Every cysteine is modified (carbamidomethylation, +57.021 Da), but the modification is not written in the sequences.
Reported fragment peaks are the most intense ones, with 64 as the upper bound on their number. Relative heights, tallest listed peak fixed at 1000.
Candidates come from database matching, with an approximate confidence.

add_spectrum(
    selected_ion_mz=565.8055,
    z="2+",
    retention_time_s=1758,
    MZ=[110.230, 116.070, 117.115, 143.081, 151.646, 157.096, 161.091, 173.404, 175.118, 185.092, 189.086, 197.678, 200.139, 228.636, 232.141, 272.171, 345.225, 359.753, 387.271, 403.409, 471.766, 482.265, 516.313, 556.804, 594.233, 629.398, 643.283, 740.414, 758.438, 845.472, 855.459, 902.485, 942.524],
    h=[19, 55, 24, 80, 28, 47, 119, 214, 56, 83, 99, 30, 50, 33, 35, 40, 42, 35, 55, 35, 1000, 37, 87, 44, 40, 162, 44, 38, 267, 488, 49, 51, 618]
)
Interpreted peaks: y1 +R at 175.118 | y3 +LV at 387.271 | y4 +E at 516.313 | y5 +L at 629.398 | y6 +E at 758.438 | y7 +S at 845.472 | y8 +P at 942.524 | y8++ at 471.766 | b2 +ST at 189.086 | a2 at 161.091 | prec-H2O++ at 556.804 | int. PS-CO at 157.096 | int. PS at 185.092
Plausible peptides:
  STPSELELVR (high)
Modifications: none | Formula: C48H83N13O18 | Precursor mass error: -1.3 ppm | Bonds covered: 7 of 9 | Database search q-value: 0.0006 | Source protein: Uncharacterized protein (FEAC_21580, A0A0D8FUY4) | Protein positions: 2-11 | Species: Ferrimicrobium acidiphilum | Order not shown by the fragments: S1-T2, L8-V9

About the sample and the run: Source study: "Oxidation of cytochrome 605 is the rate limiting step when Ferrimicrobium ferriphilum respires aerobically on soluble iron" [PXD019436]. Taxonomy: Ferrimicrobium acidiphilum DSM 19497. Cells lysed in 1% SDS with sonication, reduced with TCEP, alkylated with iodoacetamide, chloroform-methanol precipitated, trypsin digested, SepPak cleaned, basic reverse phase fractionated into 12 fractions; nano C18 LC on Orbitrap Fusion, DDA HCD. Protein cleavage by trypsin. The peptide ions were fragmented by HCD; the mass spectrometer was Orbitrap Fusion.